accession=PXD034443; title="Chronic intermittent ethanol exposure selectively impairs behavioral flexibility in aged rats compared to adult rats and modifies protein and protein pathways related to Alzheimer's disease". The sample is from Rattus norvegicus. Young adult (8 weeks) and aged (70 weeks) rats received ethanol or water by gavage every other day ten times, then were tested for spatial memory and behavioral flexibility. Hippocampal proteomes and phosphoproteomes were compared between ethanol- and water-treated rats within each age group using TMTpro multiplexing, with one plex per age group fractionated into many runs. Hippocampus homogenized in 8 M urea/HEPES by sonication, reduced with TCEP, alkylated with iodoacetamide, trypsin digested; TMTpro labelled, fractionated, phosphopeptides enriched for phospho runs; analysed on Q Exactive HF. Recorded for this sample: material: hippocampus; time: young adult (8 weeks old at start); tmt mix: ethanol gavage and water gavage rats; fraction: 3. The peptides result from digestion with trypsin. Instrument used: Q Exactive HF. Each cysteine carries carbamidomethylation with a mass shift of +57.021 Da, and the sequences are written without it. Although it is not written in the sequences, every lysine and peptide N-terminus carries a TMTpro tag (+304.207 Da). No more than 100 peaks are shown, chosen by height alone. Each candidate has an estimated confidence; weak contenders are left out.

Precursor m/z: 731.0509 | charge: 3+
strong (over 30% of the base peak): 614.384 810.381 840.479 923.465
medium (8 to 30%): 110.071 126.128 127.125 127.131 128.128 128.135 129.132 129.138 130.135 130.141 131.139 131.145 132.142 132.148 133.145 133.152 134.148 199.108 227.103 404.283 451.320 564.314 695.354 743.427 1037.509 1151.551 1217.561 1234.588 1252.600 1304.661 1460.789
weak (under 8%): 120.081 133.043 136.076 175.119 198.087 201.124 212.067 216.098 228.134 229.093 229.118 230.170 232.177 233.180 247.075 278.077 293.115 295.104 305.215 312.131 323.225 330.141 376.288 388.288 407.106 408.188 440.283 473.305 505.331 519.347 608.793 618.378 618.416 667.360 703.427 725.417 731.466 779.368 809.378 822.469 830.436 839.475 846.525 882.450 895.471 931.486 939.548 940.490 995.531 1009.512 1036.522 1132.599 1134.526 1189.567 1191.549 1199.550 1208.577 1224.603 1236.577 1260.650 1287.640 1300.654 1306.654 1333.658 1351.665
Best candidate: VCMDLNNTVPEYK (confidence 0.99)
PTMs: only the fixed ones; Chemical formula: C83[13C]14H157N19[15N]4O29S2; Theoretical neutral mass: 2190.1310 Da; Error: -0.1 ppm; Cleavages seen: 12 of 12; Protein match: Guanine deaminase (Gda, Q9WTT6); Taxon: Rattus norvegicus
Assigned peaks: 126.128: reporter ion, 127.125: reporter ion, 127.131: reporter ion, 128.128: reporter ion, 128.135: reporter ion, 129.132: reporter ion, 129.138: reporter ion, 130.135: reporter ion, 130.141: reporter ion, 131.139: reporter ion, 131.145: reporter ion, 132.142: reporter ion, 132.148: reporter ion, 133.043: C(cam) immonium, 133.145: reporter ion, 133.152: reporter ion, 134.148: reporter ion, 136.076: Y immonium, 198.087: NT-H2O internal, 199.108: PE-CO internal, 201.124: TV internal, 216.098: NT internal, 227.103: PE internal, 228.134: LN internal, 229.093: NN internal, 229.118: DL internal, 247.075: MD internal, 293.115: EY internal, 305.215: intact tag, 312.131: NNT-H2O internal, 330.141: NNT internal, 376.288: a1+, 404.283: b1+, 407.106: CMD internal, 451.320: y1+, 564.314: b2+, 614.384: y2+, 667.360: a3+, 695.354: b3+, 725.417: y3-H2O+, 743.427: y3+, 810.381: b4+, 822.469: y4-H2O+, 840.479: y4+, 895.471: a5+, 923.465: b5+, 939.548: y5+, 1009.512: a6+, 1037.509: b6+, 1134.526: b7-NH3+, 1151.551: b7+, 1224.603: a8+, 1234.588: b8-H2O+, 1252.600: b8+, 1333.658: b9-H2O+, 1351.665: b9+